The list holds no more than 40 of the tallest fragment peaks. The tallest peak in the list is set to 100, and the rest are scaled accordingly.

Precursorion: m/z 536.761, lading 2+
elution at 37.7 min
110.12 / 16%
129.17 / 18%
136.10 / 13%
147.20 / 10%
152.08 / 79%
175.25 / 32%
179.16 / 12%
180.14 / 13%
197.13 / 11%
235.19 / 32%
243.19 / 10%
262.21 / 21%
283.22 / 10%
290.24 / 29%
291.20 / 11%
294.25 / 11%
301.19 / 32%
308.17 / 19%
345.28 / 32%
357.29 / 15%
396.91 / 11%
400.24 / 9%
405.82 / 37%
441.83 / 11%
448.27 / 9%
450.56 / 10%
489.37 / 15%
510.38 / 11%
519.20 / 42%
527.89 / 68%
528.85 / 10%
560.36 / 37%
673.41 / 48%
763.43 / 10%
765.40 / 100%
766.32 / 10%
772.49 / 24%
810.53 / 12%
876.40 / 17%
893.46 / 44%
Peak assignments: {"175.25": "y1", "345.28": "y3", "765.40": "y7", "893.46": "y8", "180.14": "b1", "308.17": "b2", "290.24": "b2-H2O", "448.27": "b4-H2O", "152.08": "a1", "527.89": "parent-H2O 2+", "110.12": "imm. H", "766.32": "y7 iso1"}
Match: [Acetyl]-HQGTFDVAR
Probability correct: 80%

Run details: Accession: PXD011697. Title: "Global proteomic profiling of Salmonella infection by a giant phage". The proteins were cleaved with trypsin. Instrument of acquisition: Orbitrap Fusion Lumos. Low-resolution MS/MS; allow 0.5 m/z on fragment masses.